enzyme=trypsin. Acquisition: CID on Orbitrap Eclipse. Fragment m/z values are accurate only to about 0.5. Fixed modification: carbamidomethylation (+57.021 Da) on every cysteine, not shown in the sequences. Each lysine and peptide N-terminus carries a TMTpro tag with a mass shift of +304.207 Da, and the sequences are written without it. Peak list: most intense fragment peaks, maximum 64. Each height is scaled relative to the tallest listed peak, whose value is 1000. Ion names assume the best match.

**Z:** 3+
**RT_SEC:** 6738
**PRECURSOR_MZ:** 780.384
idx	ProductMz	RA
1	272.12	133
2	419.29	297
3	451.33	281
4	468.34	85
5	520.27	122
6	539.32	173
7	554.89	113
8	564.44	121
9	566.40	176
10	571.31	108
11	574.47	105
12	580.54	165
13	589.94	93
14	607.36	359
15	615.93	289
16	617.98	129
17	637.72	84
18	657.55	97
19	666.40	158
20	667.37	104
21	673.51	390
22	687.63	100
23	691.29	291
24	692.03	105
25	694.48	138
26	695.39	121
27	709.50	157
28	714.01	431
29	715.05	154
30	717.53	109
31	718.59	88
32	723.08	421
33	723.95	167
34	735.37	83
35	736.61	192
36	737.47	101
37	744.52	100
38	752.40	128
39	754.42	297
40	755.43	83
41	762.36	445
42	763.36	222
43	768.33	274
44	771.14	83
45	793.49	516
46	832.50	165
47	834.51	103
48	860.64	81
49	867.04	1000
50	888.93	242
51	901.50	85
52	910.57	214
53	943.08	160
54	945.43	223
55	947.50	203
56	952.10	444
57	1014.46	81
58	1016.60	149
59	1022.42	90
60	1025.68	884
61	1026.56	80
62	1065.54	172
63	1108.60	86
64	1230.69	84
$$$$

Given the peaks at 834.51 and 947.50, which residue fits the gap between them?
A residue mass of 113.08, that of leucine or isoleucine (L/I), matches the observed gap of 112.99.

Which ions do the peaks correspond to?
mz,ion
272.12,y2
419.29,y3
520.27,y4
607.36,y5
754.42,y6
1014.46,y8
834.51,b5
947.50,b6
793.49,b11^2
867.04,b12^2
910.57,b13^2
574.47,b8-18^2
901.50,b13-18^2
952.10,b14-18^2
1025.68,b15-18^2
735.37,a4
755.43,y6 13C

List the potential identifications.
DLDDALSMCFLFSTFPR
Probability: 99%

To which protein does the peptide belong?
Pescadillo homolog (PES1, O00541), residues 133 to 149.